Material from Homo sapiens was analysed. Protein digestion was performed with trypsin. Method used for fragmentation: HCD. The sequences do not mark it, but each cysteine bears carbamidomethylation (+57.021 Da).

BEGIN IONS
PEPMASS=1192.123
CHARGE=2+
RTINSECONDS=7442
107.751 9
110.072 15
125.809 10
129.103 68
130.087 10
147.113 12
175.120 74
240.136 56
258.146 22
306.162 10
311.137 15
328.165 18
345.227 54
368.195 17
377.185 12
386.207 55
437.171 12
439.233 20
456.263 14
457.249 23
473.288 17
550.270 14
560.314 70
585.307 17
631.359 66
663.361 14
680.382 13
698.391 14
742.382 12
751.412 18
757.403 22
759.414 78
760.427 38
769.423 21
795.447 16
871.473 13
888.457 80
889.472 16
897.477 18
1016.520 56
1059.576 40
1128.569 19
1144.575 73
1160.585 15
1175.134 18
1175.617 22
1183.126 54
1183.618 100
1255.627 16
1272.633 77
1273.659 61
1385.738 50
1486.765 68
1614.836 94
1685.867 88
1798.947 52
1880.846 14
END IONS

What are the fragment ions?
y1 +R at 175.120, y3 +GL at 345.227, y4 +Q at 473.288, y5 +S at 560.314, y6 +A at 631.359, y7 +Q at 759.414, y8 +E at 888.457, y9 +Q at 1016.520, y10 +Q at 1144.575, y11 +Q at 1272.633, y12 +L at 1385.738, y13 +T at 1486.765, y14 +Q at 1614.836, y15 +A at 1685.867, y16 +L at 1798.947, b2 +EK at 258.146, b3 +Q at 386.207, b4 +A at 457.249, b5 +Q at 585.307, b6 +L at 698.391, b7 +A at 769.423, b8 +Q at 897.477, y4-NH3 at 456.263, y7-NH3 at 742.382, y11-NH3 at 1255.627, b2-H2O at 240.136, b3-H2O at 368.195, b4-H2O at 439.233, b6-H2O at 680.382, b7-H2O at 751.412, p-H2O²⁺ at 1183.126, p-NH3²⁺ at 1183.618, int. QAQ at 328.165

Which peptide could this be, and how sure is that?
#1 EKQAQLAQTLQQQEQASQGLR	0.99

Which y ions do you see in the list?
y1, y3, y4, y5, y6, y7, y8, y9, y10, y11, y12, y13, y14, y15 and y16.

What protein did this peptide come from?
Nuclear mitotic apparatus protein 1 (NUMA1, Q14980), residues 530 to 550.

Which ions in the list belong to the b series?
b2, b3, b4, b5, b6, b7 and b8.

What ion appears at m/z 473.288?
m/z 473.288 is identified as y4, representing the last 4 residues (QGLR), charge 1+.